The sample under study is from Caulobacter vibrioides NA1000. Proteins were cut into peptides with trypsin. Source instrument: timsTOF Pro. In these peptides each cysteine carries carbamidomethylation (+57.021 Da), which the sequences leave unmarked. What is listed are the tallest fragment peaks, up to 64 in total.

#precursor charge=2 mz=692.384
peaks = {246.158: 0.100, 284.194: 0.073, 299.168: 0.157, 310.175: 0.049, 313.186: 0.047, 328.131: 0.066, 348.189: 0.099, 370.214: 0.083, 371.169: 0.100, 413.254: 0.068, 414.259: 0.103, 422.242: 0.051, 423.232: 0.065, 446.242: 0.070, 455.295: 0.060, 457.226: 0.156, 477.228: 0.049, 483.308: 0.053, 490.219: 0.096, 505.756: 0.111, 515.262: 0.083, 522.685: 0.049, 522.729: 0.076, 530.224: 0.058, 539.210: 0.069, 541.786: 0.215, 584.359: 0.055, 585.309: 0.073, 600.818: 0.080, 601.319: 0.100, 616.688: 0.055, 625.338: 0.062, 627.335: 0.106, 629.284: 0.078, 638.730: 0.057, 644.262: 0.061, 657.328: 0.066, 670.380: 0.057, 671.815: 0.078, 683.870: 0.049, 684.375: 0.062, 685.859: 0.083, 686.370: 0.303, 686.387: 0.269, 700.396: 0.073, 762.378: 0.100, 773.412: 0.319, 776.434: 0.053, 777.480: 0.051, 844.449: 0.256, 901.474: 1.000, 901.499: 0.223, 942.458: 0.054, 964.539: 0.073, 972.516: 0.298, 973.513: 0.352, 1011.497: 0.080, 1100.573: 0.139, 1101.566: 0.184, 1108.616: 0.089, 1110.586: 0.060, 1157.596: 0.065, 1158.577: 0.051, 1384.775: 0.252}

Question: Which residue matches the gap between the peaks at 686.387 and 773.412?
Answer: They sit 87.025 apart, and that matches serine (S) (residue mass 87.032).

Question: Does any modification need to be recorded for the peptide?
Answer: No, nothing to report.

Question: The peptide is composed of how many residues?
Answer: It has 14 residues.

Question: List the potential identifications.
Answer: LAVQAGASPIQSNK
Reliability: 0.99
Alternatives: none

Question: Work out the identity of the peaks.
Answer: b3 = 284.19; y3 = 348.19; y11-H2O++ = 541.79; y13-NH3++ = 627.34; precursor-NH3++ = 683.87; precursor-NH3++ isotope = 684.38; y6 = 686.39; y7 = 773.41; y8 = 844.45; y9 = 901.47; y10 = 972.52; y10 isotope = 973.51; y11 = 1100.57

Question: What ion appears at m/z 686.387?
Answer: The signal at m/z 686.387 is annotated y6: the last 6 residues (PIQSNK), charge 1+.